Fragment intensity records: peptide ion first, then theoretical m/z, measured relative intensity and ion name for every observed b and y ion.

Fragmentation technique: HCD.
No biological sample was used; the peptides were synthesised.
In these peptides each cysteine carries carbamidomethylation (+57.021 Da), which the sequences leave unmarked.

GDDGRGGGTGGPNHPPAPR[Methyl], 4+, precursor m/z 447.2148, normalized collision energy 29
173.056 230 b2
227.642 20 y4++
276.169 370 y5++
286.187 20 y2
288.083 30 b3
300.500 50 y8+++
319.507 20 y9+++
344.698 50 y6++
450.246 100 y8++
454.277 200 y4
478.757 110 y9++
500.259 619 y16+++
507.267 260 y10++
538.601 999 y17+++
551.330 559 y5
576.944 60 y18+++
615.248 20 b7
643.323 20 y14++
672.270 50 b8
688.389 30 y6
715.314 30 b16++

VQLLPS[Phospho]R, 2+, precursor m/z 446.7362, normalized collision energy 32
175.119 160 y1
228.134 999 b2
342.117 10 y2
439.170 50 y3
552.254 30 y4
665.338 70 y5

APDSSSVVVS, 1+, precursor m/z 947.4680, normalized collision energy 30
169.097 98 b2
284.124 239 b3
371.156 293 b4
458.188 282 b5
644.289 999 b7
743.357 858 b8
842.425 369 b9

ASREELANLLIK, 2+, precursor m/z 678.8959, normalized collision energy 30
147.113 420 y1
260.197 460 y2
315.178 40 b3
373.281 130 y3
436.217 360 b8++
486.365 30 y4
492.759 529 b9++
549.301 120 b10++
573.263 50 b5
600.408 30 y5
605.843 30 b11++
671.445 40 y6
686.347 70 b6
757.384 120 b7
784.529 30 y7
871.427 599 b8
913.572 30 y8
984.511 719 b9
1042.614 40 y9
1097.595 999 b10
1210.679 320 b11

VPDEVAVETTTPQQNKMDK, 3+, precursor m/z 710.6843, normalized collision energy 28
147.113 122 y1
197.128 171 b2
262.140 73 y2
312.155 98 b3
393.180 49 y3
441.198 366 b4
494.748 780 y8++
540.266 146 b5
545.271 146 y9++
595.795 49 y10++
611.304 268 b6
635.318 24 y5
646.319 219 y11++
710.372 975 b7
710.840 902 y12++
760.375 244 y13++
763.377 49 y6
795.893 634 y14++
839.415 146 b8
845.427 268 y15++
891.435 73 y7
909.949 219 y16++
940.462 49 b9
967.462 682 y17++
988.488 999 y8
1015.989 463 y18++
1089.536 171 y9
1190.583 49 y10
1291.631 73 y11
1420.674 73 y12

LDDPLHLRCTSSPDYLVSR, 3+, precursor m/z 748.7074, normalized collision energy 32
175.119 130 y1
229.118 200 b2
262.151 70 y2
344.145 270 b3
361.219 90 y3
425.227 320 y7++
441.198 90 b4
468.743 60 y8++
474.303 90 y4
480.767 10 b8++
554.282 70 b5
560.782 20 b9++
611.306 50 b10++
637.367 450 y5
654.822 80 b11++
691.341 120 b6
698.338 130 b12++
720.849 330 y12++
752.394 170 y6
777.391 519 y13++
804.378 160 b14++
845.920 849 y14++
849.446 599 y7
885.909 60 b15++
902.462 250 y15++
936.479 190 y8
950.989 999 y16++
960.526 40 b8
1008.502 310 y17++
1023.511 140 y9
1035.502 20 b18++
1066.016 240 y18++
1124.558 40 y10
1284.589 20 y11
1395.669 20 b12

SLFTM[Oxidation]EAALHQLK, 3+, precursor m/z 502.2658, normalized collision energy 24
147.113 20 y1
201.123 190 b2
260.197 10 y2
348.192 20 b3
388.255 20 y3
525.314 40 y4
528.779 110 y9++
579.303 280 y10++
638.398 30 y5
652.837 999 y11++
709.379 10 y12++
709.436 40 y6
780.473 30 y7
909.515 30 y8
1056.551 10 y9

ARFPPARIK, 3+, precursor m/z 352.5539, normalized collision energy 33
147.113 110 y1
228.146 849 b2
244.171 10 y4++
260.197 30 y2
292.698 20 y5++
341.224 40 y6++
375.214 999 b3
398.732 80 b7++
416.298 70 y3
472.267 20 b4
487.335 360 y4
584.388 789 y5
640.357 20 b6
681.441 20 y6

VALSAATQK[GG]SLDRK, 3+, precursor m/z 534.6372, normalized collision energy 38
147.113 110 y1
171.113 829 b2
284.197 60 b3
303.214 659 y2
418.241 220 y3
430.751 60 y6++
494.780 80 y7++
531.325 230 y4
536.293 90 b10++
545.304 460 y8++
580.823 400 y9++
616.341 310 y10++
618.357 999 y5
659.857 689 y11++
716.399 260 y12++
751.918 120 y13++
860.495 839 y6
988.553 480 y7
1071.579 60 b10
1089.601 629 y8
1160.638 370 y9
1231.675 140 y10
1318.707 160 y11

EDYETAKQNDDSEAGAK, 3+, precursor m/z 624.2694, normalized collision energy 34
147.113 590 y1
218.150 272 y2
245.077 636 b2
275.171 500 y3
346.208 726 y4
408.140 106 b3
475.251 151 y5
562.283 757 y6
581.770 620 y11++
617.289 454 y12++
667.813 999 y13++
677.310 605 y7
732.334 530 y14++
792.337 454 y8
813.866 424 y15++
906.380 863 y9
1034.438 818 y10
1162.533 212 y11

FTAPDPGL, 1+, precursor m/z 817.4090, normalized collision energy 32
249.123 20 b2
286.176 999 y3
320.160 20 b3
401.203 80 y4
498.256 220 y5
532.240 30 b5
569.293 90 y6

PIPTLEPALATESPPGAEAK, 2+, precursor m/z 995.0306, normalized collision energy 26
211.144 50 b2
218.150 10 y2
347.193 10 y3
409.245 20 b4
522.329 60 b5
572.304 20 y6
651.371 230 b6
669.357 130 y7
669.849 40 y14++
756.389 60 y8
790.912 10 y16++
885.431 20 y9
889.962 999 y18++
932.545 20 b9
946.504 30 y19++
986.479 110 y10
1003.582 30 b10
1057.516 100 y11
1170.600 30 y12
1233.672 20 b12
1241.637 10 y13
1320.705 30 b13
1338.690 440 y14
1467.733 80 y15
1580.817 10 y16
1778.917 20 y18

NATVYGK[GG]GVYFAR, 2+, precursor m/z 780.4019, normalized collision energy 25
175.119 60 y1
186.087 150 b2
246.156 80 y2
287.135 180 b3
386.203 140 b4
393.224 120 y3
506.272 20 y8++
549.267 70 b5
556.288 200 y4
587.804 220 y9++
606.288 10 b6
637.338 140 y10++
655.356 50 y5
687.862 360 y11++
712.378 390 y6
723.380 270 y12++
848.426 120 b7
905.448 20 b8
954.516 130 y7
1004.516 80 b9
1011.537 699 y8
1167.579 40 b10
1174.600 999 y9
1273.669 250 y10
1314.648 20 b11
1374.716 100 y11
1385.685 20 b12

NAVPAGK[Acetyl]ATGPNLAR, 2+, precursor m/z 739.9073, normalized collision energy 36
175.119 40 y1
186.087 260 b2
246.156 20 y2
285.156 230 b3
570.336 40 y5
597.833 120 y12++
627.357 110 y6
728.405 160 y7
799.442 200 y8
969.548 30 y9
1026.569 210 y10
1097.606 120 y11
1194.659 999 y12